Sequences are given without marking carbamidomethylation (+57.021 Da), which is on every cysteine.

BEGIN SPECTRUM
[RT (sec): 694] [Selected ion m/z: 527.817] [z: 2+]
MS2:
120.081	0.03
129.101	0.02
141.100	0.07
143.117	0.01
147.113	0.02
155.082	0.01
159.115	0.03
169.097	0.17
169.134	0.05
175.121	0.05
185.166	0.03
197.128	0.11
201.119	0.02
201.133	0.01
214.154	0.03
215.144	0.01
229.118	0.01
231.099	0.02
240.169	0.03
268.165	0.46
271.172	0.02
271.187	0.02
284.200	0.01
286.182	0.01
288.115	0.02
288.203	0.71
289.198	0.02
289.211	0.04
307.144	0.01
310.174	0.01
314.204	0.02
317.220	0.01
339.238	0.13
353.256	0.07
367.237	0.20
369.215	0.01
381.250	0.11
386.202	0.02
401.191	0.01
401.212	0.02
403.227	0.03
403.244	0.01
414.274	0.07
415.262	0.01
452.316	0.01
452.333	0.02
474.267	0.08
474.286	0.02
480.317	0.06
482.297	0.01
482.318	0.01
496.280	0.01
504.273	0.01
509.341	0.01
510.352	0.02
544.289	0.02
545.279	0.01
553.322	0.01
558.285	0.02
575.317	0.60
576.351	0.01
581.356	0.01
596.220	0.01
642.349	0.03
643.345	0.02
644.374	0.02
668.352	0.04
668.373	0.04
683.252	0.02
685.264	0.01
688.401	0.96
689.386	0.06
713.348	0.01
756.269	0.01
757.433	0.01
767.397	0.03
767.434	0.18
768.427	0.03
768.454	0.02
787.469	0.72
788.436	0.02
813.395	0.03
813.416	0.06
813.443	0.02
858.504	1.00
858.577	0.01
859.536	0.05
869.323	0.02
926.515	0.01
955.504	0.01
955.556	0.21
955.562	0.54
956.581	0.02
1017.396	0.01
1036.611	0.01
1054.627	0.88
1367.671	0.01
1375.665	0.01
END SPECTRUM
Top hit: VPAVITADLR
Reliability: 99%
Lower-ranked matches: nothing close
Modifications: none
Bonds covered: 9 of 9
Species: Strongyloides stercoralis
Measured neutral mass: 1053.619 Da
Order not fixed by the main ion series: none
Peak identities:
int PA 169.097
a2+ 169.134
y1+ 175.121
b2+ 197.128
int DL 229.118
a3+ 240.169
b3+ 268.165
y2-NH3+ 271.172
y2+ 288.203
a4+ 339.238
b4+ 367.237
int PAVI 381.250
y3-NH3+ 386.202
y3+ 403.227
y4+ 474.267
b5+ 480.317
int PAVIT 482.297
y5-NH3+ 558.285
y5+ 575.317
y6+ 688.401
b8+ 767.434
y7+ 787.469
y8+ 858.504
y9+ 955.556
p+ 1054.627

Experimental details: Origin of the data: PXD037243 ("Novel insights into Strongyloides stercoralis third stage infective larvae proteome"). The sample was obtained from Strongyloides stercoralis. Sample conditions: material: infective third-stage larvae (iL3); time: 3 days agar plate culture; extract: RapiGest SF in TEAB lysate, tryptic digest. Digestion protease: trypsin. Spectra were acquired on TripleTOF 5600.